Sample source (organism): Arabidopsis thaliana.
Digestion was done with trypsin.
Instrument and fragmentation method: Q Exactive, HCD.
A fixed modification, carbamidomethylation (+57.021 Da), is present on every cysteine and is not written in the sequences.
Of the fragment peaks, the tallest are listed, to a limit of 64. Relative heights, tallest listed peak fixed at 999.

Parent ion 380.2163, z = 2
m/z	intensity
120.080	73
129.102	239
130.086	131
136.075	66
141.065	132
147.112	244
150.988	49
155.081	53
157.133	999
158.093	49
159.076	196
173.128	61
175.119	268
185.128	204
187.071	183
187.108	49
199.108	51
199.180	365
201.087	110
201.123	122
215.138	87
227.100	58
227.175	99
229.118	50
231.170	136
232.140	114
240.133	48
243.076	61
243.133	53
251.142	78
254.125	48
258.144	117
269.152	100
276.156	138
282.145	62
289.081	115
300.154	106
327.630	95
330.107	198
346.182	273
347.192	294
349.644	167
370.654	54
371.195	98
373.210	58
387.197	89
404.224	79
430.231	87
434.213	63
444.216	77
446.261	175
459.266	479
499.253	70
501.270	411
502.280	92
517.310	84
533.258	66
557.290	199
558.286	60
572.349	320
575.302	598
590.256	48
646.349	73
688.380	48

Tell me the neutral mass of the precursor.
Subtract 1.00728 from the m/z and multiply the result by 2: 758.418 Da.

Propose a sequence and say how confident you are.
AIEVAEK
Certainty: 95%

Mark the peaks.
157.133 (a(2)), 575.302 (y(5)), 347.192 (y(3)), 147.112 (y(1)), 129.102 (y(1)-H2O), 185.128 (b(2)), 557.290 (y(5)-H2O), 446.261 (y(4)), 276.156 (y(2)), 130.086 (y(1)-NH3), 258.144 (y(2)-H2O), 300.154 (internal-EVA), 282.145 (internal-EVA-H2O), 688.380 (y(6))